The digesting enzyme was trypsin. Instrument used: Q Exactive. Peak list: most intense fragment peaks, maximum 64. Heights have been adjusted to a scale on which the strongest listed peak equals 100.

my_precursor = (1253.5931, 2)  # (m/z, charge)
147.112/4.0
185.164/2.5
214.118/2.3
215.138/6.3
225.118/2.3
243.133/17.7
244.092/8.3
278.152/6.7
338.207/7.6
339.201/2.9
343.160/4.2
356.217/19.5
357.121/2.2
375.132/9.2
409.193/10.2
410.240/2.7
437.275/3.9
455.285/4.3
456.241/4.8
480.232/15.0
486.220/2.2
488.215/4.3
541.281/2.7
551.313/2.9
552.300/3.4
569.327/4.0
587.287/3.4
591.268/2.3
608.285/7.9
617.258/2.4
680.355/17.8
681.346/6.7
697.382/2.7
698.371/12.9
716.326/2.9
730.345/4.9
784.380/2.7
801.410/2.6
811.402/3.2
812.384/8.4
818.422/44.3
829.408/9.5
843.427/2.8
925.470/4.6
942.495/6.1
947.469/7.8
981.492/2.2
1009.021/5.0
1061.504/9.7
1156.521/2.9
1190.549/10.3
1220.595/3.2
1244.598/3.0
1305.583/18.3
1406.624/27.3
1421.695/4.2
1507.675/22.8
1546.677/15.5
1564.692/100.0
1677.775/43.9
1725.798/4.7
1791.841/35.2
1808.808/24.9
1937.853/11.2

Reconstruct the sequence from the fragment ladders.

The precursor ion (m/z 1253.5931, charge 2+) has a neutral mass of 2505.172 Da.

y series, read from the C-terminus, starting from water plus a proton (19.018):
y1 147.112: +128.094 = K
y2 278.152: +131.040 = M
y3 409.193: +131.041 = M
y4 480.232: +71.039 = A
y5 608.285: +128.053 = Q
y7 818.422: +210.137 = maybe L/I + P; order not shown
y8 947.469: +129.047 = E
y9 1061.504: +114.035 = N
y10 1190.549: +129.045 = E
y11 1305.583: +115.034 = D
y12 1406.624: +101.041 = T
y13 1507.675: +101.051 = T
y14 1564.692: +57.017 = G
y15 1677.775: +113.083 = L/I
y16 1808.808: +131.033 = M
y17 1937.853: +129.045 = E
Step from the last y ion to MH+: 568.33 = residues not identified by this step

With a proton (1.007) as the starting point, the b ladder from the N-terminus reads:
b2 243.133: +242.126 = maybe E + L/I, or K + N; order not shown
b3 356.217: +113.084 = L/I
b4 455.285: +99.068 = V
b5 569.327: +114.042 = N
b6 698.371: +129.044 = E
b7 829.408: +131.037 = M
b8 942.495: +113.087 = L/I

That gives {242.126}LVNEMLGTTDENE{210.137}QAMMK; these steps do not settle the rest. Mass does not tell L from I, so L stands for either.

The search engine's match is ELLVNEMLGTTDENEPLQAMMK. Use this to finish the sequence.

EL weighs 242.127, for the gap of 242.126.
PL weighs 210.137, for the gap of 210.137.
Whole peptide: calculated 2505.180 Da, measured 2505.172.

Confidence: very strong
Identified fragments:
| m/z | ion |
|---|---|
| 1564.69 | y14 |
| 818.42 | y7 |
| 1677.78 | y15 |
| 1406.62 | y12 |
| 1808.81 | y16 |
| 1507.68 | y13 |
| 356.22 | b3 |
| 1305.58 | y11 |
| 680.36 | b6-H2O |
| 243.13 | b2 |
| 1546.68 | y14-H2O |
| 480.23 | y4 |
| 698.37 | b6 |
| 1937.85 | y17 |
| 1190.55 | y10 |
| 409.19 | y3 |
| 1061.50 | y9 |
| 829.41 | b7 |
| 375.13 | internal NEM |
| 812.38 | b7-NH3 |
| 244.09 | internal NE |
| 608.29 | y5 |
| 947.47 | y8 |
| 338.21 | b3-H2O |
| 681.35 | b6-NH3 |
| 278.15 | y2 |
| 215.14 | a2 |
| 942.50 | b8 |
| 456.24 | internal LVNE |
| 925.47 | b8-NH3 |
| 488.22 | internal NEML |
| 455.29 | b4 |
| 343.16 | internal VNE |
| 569.33 | b5 |
| 147.11 | y1 |
| 437.28 | b4-H2O |
| 552.30 | b5-NH3 |
| 811.40 | b7-H2O |
| 1244.60 | prec-H2O++ |
| 339.20 | internal PLQ |
| 551.31 | b5-H2O |
| 541.28 | internal PLQAM |
| 410.24 | internal PLQA |
| 801.41 | a7 |
| 591.27 | y5-NH3 |
| 214.12 | internal VN |
| 981.49 | b9-H2O |
| 357.12 | internal NEM-H2O |